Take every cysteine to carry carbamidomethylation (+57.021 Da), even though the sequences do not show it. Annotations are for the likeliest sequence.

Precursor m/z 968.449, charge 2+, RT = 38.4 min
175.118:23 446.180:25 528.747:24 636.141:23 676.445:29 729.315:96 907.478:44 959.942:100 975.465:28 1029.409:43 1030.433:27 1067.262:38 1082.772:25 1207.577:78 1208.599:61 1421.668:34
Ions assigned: 175.12 = y1+, 907.48 = y7+, 1207.58 = y10+, 1421.67 = y12+, 729.32 = b6+, 1029.41 = b9+, 959.94 = precursor-NH3++
Best hit: RDNEVDGQDYHFVVSR - very likely, 90%
Mods: none
Matched intensity: 60%
Bond coverage: 4 of 15
Source protein: Disks large homolog 3 (DLG3, Q92796)
Residues: 664-679
Species: Homo sapiens
Neutral mass: 1934.883 Da
Order not fixed by the main ion series: R1-E4, V5-D6, G7-D9, Y10-S15

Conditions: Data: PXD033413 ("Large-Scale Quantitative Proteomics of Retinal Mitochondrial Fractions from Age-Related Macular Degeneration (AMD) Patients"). Species sampled: Homo sapiens. Experimental condition: material: retinal pigment epithelium, organelle-enriched fraction; clinical group: no AMD (Minnesota Grading System stage 1). Protease: trypsin. The experiment used Orbitrap Fusion Lumos as its mass spectrometer.